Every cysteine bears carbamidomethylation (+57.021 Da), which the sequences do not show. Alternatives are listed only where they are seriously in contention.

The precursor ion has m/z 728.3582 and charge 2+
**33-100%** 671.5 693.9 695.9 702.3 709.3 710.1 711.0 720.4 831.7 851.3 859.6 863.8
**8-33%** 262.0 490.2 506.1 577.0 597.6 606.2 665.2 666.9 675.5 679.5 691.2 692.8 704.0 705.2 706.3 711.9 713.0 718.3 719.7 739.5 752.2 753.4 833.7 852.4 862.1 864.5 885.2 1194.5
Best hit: NFDEVVFDTNKK [99%]
Modified residues: none | Cleavages seen: 5 of 11 | Neutral mass: 1454.702 Da | Order not shown by the fragments: D3-E4, F7-D8, T9-K12
Peak annotations: b2 = 262.0, y4 = 490.2, b4 = 506.1, y10++ = 597.6, y11++ = 671.5, y6 = 752.2, y7 or b7 = 851.3, y10 = 1194.5

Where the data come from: organism=Pieris rapae rapae. Conditions of this sample: health: wild-caught adult male. Protein cleavage by trypsin. These are CID spectra acquired on Orbitrap Fusion Lumos. MS2 resolution: low (0.5 m/z tolerance).